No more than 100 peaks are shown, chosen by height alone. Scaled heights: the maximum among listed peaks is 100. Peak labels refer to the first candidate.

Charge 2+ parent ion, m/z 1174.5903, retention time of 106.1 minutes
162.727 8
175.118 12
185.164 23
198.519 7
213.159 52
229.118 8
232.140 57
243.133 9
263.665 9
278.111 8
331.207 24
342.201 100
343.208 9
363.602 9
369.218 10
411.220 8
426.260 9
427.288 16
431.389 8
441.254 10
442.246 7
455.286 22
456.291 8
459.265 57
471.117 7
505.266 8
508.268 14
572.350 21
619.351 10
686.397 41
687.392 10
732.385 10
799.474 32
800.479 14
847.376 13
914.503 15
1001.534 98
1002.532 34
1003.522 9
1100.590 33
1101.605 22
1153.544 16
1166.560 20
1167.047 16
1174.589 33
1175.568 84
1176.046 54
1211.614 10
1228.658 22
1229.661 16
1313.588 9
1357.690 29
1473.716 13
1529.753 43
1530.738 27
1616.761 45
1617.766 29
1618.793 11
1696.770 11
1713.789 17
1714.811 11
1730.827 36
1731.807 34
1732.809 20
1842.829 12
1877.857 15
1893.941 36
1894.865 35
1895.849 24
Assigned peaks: 342.20 [b3], 1001.53 [y9], 459.27 [y4], 232.14 [y2], 213.16 [b2], 1529.75 [y14], 686.40 [y6], 1730.83 [y16], 1002.53 [y9 isotope], 1174.59 [parent 2+], 799.47 [y7], 331.21 [y3], 185.16 [a2], 1228.66 [y11], 455.29 [b4], 572.35 [y5], 1713.79 [y16-NH3], 1229.66 [y11 isotope], 427.29 [a4], 914.50 [y8], 800.48 [y7 isotope], 175.12 [y1], 732.39 [b6], 441.25 [y4-H2O], 343.21 [b3 isotope], 243.13 [internal EI], 456.29 [b4 isotope], 229.12 [internal VE], 278.11 [internal YN], 505.27 [internal VEIY]
Leading candidate: LVEIYNSGDEQVSDLNIQVGR
Confidence: 0.99
Runners-up: none in contention
Mods: none
Molecular formula: C100H162N28O37
Calculated mass: 2347.1656 Da
Intensity explained: 53%
From protein: Signal recognition particle receptor FtsY (ftsY, A0ABM5LWI3)
Neutral mass: 2347.166 Da
Order not fixed by the main ion series: L1-V2, G8-E10, Q11-V12

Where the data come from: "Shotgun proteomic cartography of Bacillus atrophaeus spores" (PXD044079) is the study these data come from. Sampled organism(s): Bacillus atrophaeus ATCC 9372. Conditions of this sample: strain: ATCC 9372; material: spores; extract: SDS-PAGE single band, trypsin digest. Protease for the digest: trypsin. Recorded on Q Exactive HF.